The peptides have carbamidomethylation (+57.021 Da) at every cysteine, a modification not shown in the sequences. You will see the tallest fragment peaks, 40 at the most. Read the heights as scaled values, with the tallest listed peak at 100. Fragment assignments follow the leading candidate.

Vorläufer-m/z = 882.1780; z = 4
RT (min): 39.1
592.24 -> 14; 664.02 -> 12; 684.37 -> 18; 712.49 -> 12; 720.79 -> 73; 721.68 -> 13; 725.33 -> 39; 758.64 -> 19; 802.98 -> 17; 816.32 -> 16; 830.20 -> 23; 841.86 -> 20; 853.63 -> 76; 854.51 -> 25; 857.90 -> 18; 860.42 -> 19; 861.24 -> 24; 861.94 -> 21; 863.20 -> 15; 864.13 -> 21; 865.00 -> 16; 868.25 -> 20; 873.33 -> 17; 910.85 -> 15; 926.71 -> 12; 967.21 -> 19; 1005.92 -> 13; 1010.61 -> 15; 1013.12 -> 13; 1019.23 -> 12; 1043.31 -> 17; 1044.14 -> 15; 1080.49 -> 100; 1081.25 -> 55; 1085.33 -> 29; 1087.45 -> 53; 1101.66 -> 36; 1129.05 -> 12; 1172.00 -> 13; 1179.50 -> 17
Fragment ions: no ion series assigned
Assignment: not identified
Neutral mass: 3524.683 Da

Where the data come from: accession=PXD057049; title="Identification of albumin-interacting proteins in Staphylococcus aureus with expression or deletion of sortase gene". The sample derives from Staphylococcus aureus. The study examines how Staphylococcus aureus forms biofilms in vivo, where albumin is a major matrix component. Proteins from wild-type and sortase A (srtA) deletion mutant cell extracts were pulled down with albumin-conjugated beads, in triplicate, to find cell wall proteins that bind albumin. Conditions of this sample: genotype: srtA deletion; treatment: albumin bait; extract: albumin pull-down. Peptides were generated by digestion with trypsin. Instrument and fragmentation method: LTQ Orbitrap Elite, CID. Low-resolution MS/MS; allow 0.5 m/z on fragment masses.